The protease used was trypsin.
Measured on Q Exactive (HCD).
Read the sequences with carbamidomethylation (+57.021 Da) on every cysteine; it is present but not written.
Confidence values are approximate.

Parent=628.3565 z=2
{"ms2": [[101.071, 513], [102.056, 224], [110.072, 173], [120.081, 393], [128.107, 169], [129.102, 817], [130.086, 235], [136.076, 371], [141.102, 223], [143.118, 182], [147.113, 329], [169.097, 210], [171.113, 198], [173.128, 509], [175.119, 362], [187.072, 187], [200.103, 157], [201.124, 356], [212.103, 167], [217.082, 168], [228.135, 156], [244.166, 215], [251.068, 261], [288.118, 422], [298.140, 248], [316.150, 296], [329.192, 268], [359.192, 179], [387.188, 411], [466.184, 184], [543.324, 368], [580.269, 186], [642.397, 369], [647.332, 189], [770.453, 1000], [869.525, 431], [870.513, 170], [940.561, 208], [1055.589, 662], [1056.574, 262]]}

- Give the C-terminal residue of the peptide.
  Arginine [R].

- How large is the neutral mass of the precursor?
  Neutral mass = 2 × (m/z − 1.00728) = 1254.698 Da.

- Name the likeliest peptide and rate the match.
  VTDAVQVTLGPR
Posterior probability: 99%

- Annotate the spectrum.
  770.453 y7
1055.589 y10
101.071 immonium Q
173.128 a2
869.525 y8
288.118 int. TDA
387.188 b4
642.397 y6
543.324 y5
175.119 y1
201.124 b2
316.150 b3
329.192 y3
298.140 b3-H2O
940.561 y9
171.113 int. AV
187.072 int. DA
143.118 int. AV-CO
359.192 a4
217.082 int. TD
228.135 int. VQ

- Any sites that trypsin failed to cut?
  No.

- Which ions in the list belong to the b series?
  b2, b3 and b4.

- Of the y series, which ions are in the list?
  y1, y3, y5, y6, y7, y8, y9 and y10.

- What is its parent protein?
  Uncharacterized protein (D9Q98_004118, A0A9D4TRC5), residues 53 to 64.